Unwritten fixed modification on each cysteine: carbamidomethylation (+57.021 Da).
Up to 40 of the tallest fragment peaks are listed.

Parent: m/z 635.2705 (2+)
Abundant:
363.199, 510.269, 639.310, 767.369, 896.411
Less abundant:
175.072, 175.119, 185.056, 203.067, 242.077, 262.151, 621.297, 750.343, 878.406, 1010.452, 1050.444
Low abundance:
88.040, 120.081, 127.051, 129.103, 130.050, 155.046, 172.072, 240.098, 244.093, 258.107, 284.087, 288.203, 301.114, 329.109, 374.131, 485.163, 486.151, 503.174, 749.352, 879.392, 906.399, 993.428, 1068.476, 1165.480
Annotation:
ion	m/z
a(1)+	88.040
imm F	120.081
internal GN	172.072
a(2)+	175.072
y(1)+	175.119
b(2)-H2O+	185.056
b(2)+	203.067
internal EQ-H2O	240.098
b(3)-H2O+	242.077
internal NE	244.093
internal EQ	258.107
y(2)+	262.151
internal GNE	301.114
y(3)+	363.199
b(4)+	374.131
b(5)-H2O+	485.163
b(5)-NH3+	486.151
b(5)+	503.174
y(4)+	510.269
y(5)-H2O+	621.297
y(5)+	639.310
y(6)-H2O+	749.352
y(6)-NH3+	750.343
y(6)+	767.369
y(7)-H2O+	878.406
y(7)-NH3+	879.392
y(7)+	896.411
y(8)-NH3+	993.428
y(8)+	1010.452
y(9)-NH3+	1050.444
Proposed peptides:
* DSGNEQEFTSR - 99%
Modifications: none
Molecular formula: C50H76N16O23
Monoisotopic mass: 1268.5269 Da
Backbone bonds with an ion: 9 of 10
Residues the ladder does not order: D1-S2

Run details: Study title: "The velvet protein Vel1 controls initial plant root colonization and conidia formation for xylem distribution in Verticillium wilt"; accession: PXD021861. The analysed material came from Verticillium dahliae JR2. Sample conditions: strain: JR2; material: mycelium; medium: potato dextrose medium; time: 72 h growth; extract: GFP-Trap affinity pull-down. Protease: trypsin. Run on Q Exactive HF. Fragment m/z values are singly charged equivalents where a charge could be assigned, and as recorded otherwise.